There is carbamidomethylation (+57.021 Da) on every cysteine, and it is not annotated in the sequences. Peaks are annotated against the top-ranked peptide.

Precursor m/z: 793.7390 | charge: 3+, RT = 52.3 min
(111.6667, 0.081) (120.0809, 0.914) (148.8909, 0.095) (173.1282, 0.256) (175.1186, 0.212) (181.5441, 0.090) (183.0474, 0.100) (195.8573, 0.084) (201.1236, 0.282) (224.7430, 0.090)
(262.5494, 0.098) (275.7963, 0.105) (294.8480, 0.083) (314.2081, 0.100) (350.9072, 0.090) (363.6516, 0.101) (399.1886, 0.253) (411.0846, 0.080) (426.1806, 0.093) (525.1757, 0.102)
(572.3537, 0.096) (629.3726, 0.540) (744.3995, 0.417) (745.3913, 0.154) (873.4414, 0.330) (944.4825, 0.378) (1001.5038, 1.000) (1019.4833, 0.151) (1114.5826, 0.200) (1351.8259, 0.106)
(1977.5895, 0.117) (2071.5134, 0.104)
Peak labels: 120.0809 imm(F), 173.1282 a2, 175.1186 y1, 201.1236 b2, 314.2081 b3, 399.1886 internal-PSVD, 572.3537 y5, 629.3726 y6, 744.3995 y7, 745.3913 y14-H2O(2+), 873.4414 y8, 944.4825 y9, 1001.5038 y10, 1019.4833 b9, 1114.5826 y11
Peptide call: SLLCPSVDFVFLGAEDGGQVLR 99%
Formula: C106H167N27O33S
Monoisotopic mass: 2378.1940 Da
Intensity explained: 77%
Cleavages seen: 11 of 21
Protein match: Alpha-2-macroglobulin (A2M, Q7SIH1)
Location: 919-940
Species: Bos taurus

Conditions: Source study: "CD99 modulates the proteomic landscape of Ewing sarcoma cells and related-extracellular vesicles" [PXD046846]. Sample species: Homo sapiens. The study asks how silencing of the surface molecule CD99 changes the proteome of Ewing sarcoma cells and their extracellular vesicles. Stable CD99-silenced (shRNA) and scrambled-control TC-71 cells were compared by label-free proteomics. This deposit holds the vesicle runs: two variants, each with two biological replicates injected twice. Experimental condition: strain: TC-71; material: extracellular vesicles from cell culture medium; health: Ewing sarcoma; medium: IMDM with 10% vesicle-depleted fetal bovine serum; time: 24 h conditioning; extract: RIPA lysate, tryptic digest. Enzyme: trypsin. Instrument used: Q Exactive.